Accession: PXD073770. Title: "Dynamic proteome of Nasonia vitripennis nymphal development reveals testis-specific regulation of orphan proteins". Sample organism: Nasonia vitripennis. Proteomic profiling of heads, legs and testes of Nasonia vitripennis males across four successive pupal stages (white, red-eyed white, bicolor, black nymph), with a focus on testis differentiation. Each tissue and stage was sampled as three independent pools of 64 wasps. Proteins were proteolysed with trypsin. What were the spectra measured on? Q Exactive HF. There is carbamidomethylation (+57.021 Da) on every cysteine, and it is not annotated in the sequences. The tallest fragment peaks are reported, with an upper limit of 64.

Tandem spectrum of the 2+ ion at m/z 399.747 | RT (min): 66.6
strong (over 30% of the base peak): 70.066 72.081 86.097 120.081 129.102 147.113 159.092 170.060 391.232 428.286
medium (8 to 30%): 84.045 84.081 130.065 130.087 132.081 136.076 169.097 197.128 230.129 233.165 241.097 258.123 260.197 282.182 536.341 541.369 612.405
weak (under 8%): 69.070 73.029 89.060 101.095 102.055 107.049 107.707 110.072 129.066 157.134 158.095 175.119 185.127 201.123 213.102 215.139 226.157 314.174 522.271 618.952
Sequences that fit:
#1 WALPALK (99%)
Mods: none
Formula: C40H63N9O8
Calculated monoisotopic mass: 797.4800 Da
Explained intensity: 59%
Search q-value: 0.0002
Neutral mass: 797.479 Da
Residues whose order the peaks leave open: P4-A5
Peaks accounted for:
70.066 → immonium P
84.081 → immonium K-NH3
86.097 → immonium L/I
129.102 → y1-H2O
130.087 → y1-NH3
147.113 → y1
157.134 → internal-AL-CO
159.092 → immonium W
169.097 → internal-PA
185.127 → internal-AL
230.129 → a2
258.123 → b2
260.197 → y2
282.182 → internal-ALP
391.232 → parent-NH3^2
428.286 → y4
541.369 → y5
612.405 → y6